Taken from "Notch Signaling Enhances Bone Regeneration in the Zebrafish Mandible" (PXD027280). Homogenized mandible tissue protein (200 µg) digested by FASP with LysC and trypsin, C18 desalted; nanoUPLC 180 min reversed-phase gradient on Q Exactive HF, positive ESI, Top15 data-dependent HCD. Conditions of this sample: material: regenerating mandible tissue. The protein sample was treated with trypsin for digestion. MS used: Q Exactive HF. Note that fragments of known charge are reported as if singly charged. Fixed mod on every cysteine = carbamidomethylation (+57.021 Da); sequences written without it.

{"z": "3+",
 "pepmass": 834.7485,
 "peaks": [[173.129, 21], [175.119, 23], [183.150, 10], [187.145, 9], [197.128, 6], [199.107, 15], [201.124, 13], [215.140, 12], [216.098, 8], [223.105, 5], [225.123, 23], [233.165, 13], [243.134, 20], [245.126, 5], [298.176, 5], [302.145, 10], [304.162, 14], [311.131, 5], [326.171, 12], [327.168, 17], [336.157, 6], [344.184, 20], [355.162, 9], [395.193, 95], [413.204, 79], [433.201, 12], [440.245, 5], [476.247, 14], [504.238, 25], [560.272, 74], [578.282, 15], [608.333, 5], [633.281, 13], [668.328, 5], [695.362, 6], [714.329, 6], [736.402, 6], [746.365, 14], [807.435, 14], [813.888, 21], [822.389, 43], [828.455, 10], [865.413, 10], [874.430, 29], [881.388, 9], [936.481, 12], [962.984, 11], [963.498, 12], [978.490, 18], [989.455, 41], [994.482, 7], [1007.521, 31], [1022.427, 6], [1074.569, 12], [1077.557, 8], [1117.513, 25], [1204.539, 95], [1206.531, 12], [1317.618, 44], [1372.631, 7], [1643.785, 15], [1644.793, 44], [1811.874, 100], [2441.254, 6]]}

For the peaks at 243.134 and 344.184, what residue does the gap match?
Gap: 101.050 | Match: threonine (T) | Residue mass: 101.048

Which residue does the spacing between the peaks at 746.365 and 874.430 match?
A difference of 128.065 is observed; it matches glutamine (Q), residue mass 128.059.

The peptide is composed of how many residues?
A total of 22 residues.

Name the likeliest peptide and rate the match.
(ac)-SLTSFLPAPTQLSQDQLEAEER, probability 99%

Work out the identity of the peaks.
173.129 = internal LS-CO, 175.119 = y1, 199.107 = internal PT, 201.124 = internal LS, 215.140 = a2, 216.098 = internal SQ, 225.123 = b2-H2O, 243.134 = b2, 304.162 = y2, 326.171 = b3-H2O, 327.168 = internal PTQ, 336.157 = internal TSF, 344.184 = b3, 413.204 = b4-H2O, 433.201 = y3, 504.238 = y4, 560.272 = b5-H2O, 578.282 = b5, 633.281 = y5, 714.329 = y12-H2O 2+, 746.365 = y6, 813.888 = y14-NH3 2+, 822.389 = y14 2+, 874.430 = y7, 962.984 = y17 2+, 989.455 = y8, 1117.513 = y9, 1204.539 = y10, 1317.618 = y11, 1643.785 = y14, 1811.874 = y16

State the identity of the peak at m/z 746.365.
mz=746.365; ion=y6; description=the last 6 residues (LEAEER), charge 1+

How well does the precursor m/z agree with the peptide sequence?
Referenced to the computed m/z of 834.7501, the error is -2.0 ppm.